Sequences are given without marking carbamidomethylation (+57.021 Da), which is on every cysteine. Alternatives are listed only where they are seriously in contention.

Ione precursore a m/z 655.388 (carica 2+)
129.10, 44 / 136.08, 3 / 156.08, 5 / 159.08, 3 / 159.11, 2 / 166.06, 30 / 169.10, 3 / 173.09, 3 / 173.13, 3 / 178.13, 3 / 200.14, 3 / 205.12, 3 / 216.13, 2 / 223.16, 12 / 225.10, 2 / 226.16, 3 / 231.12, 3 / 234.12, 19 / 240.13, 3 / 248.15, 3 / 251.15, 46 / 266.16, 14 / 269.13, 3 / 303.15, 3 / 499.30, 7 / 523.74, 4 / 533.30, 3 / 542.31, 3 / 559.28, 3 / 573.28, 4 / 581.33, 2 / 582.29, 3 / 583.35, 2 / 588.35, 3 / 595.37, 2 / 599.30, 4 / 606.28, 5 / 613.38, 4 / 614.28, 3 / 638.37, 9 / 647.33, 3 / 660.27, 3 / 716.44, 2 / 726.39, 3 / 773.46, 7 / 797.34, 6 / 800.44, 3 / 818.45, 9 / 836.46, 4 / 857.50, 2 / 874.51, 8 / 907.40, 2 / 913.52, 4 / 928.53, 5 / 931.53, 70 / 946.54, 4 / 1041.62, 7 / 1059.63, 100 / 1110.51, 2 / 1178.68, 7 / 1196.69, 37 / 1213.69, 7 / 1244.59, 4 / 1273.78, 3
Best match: IHKGTGKRASAAL, confident
Calculated mass: 1308.7626 Da; Bonds covered: 8 of 12; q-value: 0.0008; Species: Caenorhabditis elegans; Stretches of unproven order: R8-A12
Peak annotations:
129.10, 44 n/a / 136.08, 3 n/a / 156.08, 5 n/a / 159.08, 3 int. GT / 159.11, 2 n/a / 166.06, 30 n/a / 169.10, 3 n/a / 173.09, 3 n/a / 173.13, 3 n/a / 178.13, 3 n/a / 200.14, 3 n/a / 205.12, 3 n/a / 216.13, 2 n/a / 223.16, 12 a2+ / 225.10, 2 n/a / 226.16, 3 n/a / 231.12, 3 n/a / 234.12, 19 n/a / 240.13, 3 n/a / 248.15, 3 n/a / 251.15, 46 b2+ / 266.16, 14 int. HK / 269.13, 3 n/a / 303.15, 3 n/a / 499.30, 7 n/a / 523.74, 4 n/a / 533.30, 3 n/a / 542.31, 3 n/a / 559.28, 3 n/a / 573.28, 4 n/a / 581.33, 2 b12-NH3++ / 582.29, 3 n/a / 583.35, 2 n/a / 588.35, 3 y6+ / 595.37, 2 n/a / 599.30, 4 n/a / 606.28, 5 n/a / 613.38, 4 n/a / 614.28, 3 n/a / 638.37, 9 n/a / 647.33, 3 n/a / 660.27, 3 n/a / 716.44, 2 y7+ / 726.39, 3 n/a / 773.46, 7 y8+ / 797.34, 6 n/a / 800.44, 3 n/a / 818.45, 9 n/a / 836.46, 4 n/a / 857.50, 2 n/a / 874.51, 8 y9+ / 907.40, 2 n/a / 913.52, 4 y10-H2O+ / 928.53, 5 n/a / 931.53, 70 y10+ / 946.54, 4 n/a / 1041.62, 7 y11-H2O+ / 1059.63, 100 y11+ / 1110.51, 2 n/a / 1178.68, 7 b12+ / 1196.69, 37 y12+ / 1213.69, 7 n/a / 1244.59, 4 n/a / 1273.78, 3 n/a

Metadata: The sample was sourced from Caenorhabditis elegans. Sample conditions: strain: syp-4::ha(ie29); gfp::cosa-1(meIs8); genotype: HA-tagged SYP-4, GFP-tagged COSA-1; material: meiotic nuclei from germline; time: young adult (48 hours after L1); medium: peptone-enriched nematode growth medium with E. coli OP50; treatment: bait: anti-HA antibody (SYP-4::HA); extract: anti-HA immunoprecipitation, in-gel digestion. Proteolysis: chymotrypsin.